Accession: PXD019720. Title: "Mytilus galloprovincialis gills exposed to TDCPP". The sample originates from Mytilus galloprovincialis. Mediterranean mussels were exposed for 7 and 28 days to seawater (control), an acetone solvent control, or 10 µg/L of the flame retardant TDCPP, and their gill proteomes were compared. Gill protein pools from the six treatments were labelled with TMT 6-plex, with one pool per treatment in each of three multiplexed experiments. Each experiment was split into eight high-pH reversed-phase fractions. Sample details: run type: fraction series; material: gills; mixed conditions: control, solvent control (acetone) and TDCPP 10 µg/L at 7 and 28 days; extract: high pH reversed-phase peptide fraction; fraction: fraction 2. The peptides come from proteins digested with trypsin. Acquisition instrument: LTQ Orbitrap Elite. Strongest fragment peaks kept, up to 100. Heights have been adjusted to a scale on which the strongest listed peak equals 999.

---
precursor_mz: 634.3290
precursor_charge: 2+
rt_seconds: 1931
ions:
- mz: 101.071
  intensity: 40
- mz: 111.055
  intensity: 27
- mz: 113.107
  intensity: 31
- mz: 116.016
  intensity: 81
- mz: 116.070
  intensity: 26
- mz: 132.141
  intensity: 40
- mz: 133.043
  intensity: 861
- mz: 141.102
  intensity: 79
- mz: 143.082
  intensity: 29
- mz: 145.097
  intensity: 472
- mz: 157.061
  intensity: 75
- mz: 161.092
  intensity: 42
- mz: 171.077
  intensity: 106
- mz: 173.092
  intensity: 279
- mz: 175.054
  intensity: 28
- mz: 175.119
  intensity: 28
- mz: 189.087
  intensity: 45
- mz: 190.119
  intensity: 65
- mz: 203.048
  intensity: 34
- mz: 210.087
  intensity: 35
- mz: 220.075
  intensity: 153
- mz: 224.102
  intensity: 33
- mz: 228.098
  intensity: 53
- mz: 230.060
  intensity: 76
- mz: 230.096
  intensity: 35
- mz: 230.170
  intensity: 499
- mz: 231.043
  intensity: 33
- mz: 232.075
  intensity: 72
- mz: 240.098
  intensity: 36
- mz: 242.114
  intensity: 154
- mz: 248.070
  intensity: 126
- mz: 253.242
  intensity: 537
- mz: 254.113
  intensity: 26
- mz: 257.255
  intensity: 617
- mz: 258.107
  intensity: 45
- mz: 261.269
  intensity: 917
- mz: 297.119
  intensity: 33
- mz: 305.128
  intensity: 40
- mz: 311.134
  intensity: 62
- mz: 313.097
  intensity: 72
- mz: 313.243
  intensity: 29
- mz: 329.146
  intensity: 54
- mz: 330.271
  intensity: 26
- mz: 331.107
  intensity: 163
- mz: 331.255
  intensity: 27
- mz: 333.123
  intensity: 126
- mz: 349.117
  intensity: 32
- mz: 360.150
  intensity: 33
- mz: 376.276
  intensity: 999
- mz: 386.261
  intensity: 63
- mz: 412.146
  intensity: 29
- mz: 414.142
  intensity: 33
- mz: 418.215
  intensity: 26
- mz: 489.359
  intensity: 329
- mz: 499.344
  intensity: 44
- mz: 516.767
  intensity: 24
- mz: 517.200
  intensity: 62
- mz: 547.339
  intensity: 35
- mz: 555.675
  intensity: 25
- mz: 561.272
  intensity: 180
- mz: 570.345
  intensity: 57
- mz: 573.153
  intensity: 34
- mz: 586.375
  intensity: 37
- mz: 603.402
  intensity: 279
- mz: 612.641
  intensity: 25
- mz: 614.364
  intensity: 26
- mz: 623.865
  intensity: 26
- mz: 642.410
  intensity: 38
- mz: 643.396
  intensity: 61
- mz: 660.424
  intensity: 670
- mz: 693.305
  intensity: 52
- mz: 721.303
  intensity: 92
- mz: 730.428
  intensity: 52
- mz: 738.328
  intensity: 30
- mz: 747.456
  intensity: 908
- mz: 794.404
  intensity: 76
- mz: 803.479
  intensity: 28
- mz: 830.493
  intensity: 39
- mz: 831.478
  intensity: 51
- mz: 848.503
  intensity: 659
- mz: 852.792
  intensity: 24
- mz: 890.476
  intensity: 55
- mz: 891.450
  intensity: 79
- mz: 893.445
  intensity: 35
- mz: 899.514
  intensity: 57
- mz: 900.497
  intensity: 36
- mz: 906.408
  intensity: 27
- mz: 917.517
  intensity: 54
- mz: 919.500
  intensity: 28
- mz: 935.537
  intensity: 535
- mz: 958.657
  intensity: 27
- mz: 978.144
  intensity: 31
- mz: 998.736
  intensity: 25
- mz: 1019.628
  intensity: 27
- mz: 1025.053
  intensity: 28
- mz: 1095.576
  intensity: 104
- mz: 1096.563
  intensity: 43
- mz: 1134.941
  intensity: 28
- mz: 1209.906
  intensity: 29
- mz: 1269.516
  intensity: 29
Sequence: TAC(cam)STSGNIK(tmt), confident
Elemental formula: C48[13C]4H91N14[15N]O19S; Precursor mass error: -0.5 ppm; Share of listed intensity explained: 61%; Cleavages seen: 8 of 9; From protein: Link domain-containing protein (MGAL_10B058414, A0A8B6BRW7); Residues: 1059-1068; Neutral mass: 1266.643 Da; Stretches of unproven order: T1-A2
Annotated peaks:
133.04	imm. C(cam)
145.10	a2
161.09	int ST-CO
171.08	int ST-H2O
173.09	b2
189.09	int ST
220.08	int C(cam)S-CO
230.06	int C(cam)S-H2O
230.17	cleaved tag
232.08	int AC(cam)
248.07	int C(cam)S
305.13	a3
331.11	int C(cam)ST-H2O
333.12	b3
349.12	int C(cam)ST
360.15	int TSGN
376.28	y1
489.36	y2
586.38	y3-NH3
603.40	y3
642.41	y4-H2O
643.40	y4-NH3
660.42	y4
730.43	y5-NH3
747.46	y5
830.49	y6-H2O
831.48	y6-NH3
848.50	y6
917.52	y7-H2O
935.54	y7
1095.58	y8